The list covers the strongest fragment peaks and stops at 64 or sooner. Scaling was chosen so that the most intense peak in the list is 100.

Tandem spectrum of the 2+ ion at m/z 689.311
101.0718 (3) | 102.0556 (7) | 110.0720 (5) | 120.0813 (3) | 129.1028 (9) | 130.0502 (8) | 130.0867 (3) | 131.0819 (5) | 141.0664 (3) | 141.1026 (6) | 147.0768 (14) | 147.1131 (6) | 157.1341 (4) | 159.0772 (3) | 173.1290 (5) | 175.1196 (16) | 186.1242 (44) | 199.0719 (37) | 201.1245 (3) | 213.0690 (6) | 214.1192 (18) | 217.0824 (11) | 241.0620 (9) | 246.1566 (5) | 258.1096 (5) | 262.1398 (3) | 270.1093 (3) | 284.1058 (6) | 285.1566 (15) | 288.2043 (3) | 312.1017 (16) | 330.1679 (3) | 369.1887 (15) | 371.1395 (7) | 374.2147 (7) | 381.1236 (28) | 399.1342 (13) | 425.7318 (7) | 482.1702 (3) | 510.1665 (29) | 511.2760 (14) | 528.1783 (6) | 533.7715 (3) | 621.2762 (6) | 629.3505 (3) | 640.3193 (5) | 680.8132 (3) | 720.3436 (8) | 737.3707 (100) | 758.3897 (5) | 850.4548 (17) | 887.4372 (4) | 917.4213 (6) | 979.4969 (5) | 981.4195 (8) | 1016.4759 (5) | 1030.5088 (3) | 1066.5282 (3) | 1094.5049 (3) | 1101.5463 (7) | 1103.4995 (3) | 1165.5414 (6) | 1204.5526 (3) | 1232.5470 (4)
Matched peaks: 737.3707: y6, 199.0719: SE-H2O internal, 510.1665: b5-H2O, 381.1236: b4-H2O, 850.4548: y7, 175.1196: y1, 312.1017: b3, 369.1887: y6++, 511.2760: y4, 399.1342: b4, 217.0824: SE internal, 241.0620: b2, 720.3436: y6-NH3, 425.7318: y7++, 371.1395: a4, 102.0556: imm E, 374.2147: y3, 528.1783: b5, 213.0690: a2, 284.1058: a3, 110.0720: imm H, 246.1566: y2, 979.4969: y8, 640.3193: y5, 131.0819: AS-CO internal, 533.7715: y9++, 101.0718: imm Q, 141.0664: AS-H2O internal, 159.0772: AS internal, 330.1679: SEL internal, 1066.5282: y9
ID: C(pyrocam)PASELPEHQAR, probability 0.40
Observed mass: 1376.607 Da

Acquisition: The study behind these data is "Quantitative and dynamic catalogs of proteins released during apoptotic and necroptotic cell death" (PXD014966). Species: Homo sapiens. Sample details: time: 7 h; method: label-free. The enzyme used for digestion was trypsin. Method used for fragmentation: HCD.